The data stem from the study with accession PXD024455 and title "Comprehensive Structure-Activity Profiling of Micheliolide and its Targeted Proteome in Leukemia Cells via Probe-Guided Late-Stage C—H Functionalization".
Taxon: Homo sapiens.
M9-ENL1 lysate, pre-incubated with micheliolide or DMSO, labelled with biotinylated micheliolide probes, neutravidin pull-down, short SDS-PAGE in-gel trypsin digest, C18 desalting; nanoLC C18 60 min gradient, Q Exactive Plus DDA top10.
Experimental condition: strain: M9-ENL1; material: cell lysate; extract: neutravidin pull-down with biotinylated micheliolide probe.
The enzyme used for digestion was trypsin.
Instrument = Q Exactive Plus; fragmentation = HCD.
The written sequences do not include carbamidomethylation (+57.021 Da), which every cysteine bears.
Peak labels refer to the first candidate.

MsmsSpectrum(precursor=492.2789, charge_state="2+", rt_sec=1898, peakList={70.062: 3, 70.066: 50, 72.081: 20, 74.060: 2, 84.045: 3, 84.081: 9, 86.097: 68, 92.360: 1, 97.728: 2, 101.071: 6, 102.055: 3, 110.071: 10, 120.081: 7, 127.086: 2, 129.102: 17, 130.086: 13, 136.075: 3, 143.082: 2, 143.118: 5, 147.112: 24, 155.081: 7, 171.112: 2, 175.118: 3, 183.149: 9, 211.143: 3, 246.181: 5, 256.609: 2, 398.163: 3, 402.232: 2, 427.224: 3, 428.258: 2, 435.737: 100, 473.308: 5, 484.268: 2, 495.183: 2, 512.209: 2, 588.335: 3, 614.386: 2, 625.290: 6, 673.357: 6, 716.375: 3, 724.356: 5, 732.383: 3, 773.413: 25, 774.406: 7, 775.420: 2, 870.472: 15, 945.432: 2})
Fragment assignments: y8²⁺ 435.737 | imm(L/I) 86.097 | imm(P) 70.066 | y7 773.413 | y1 147.112 | imm(V) 72.081 | y1-H2O 129.102 | y8 870.472 | y1-NH3 130.086 | a2 183.149 | imm(K-NH3) 84.081 | int PG 155.081 | b6 625.290 | imm(Q) 101.071 | y4 473.308 | y2 246.181 | int PGQD 398.163 | b2 211.143 | imm(Q-NH3) 84.045 | y5 588.335 | y8-NH3²⁺ 427.224 | int PGQDN 512.209 | int PG-CO 127.086
First choice: LPGQDNLVK
How sure: secure, 99%
Other contenders: -
PTMs: none
Formula: C43H74N12O14
Monoisotopic mass: 982.5447 Da
Explained intensity: 83%
Bonds covered: 7 of 8
Protein match: Rho GTPase-activating protein 25 (ARHGAP25, P42331)
Location: 200-208
Measured neutral mass: 982.543 Da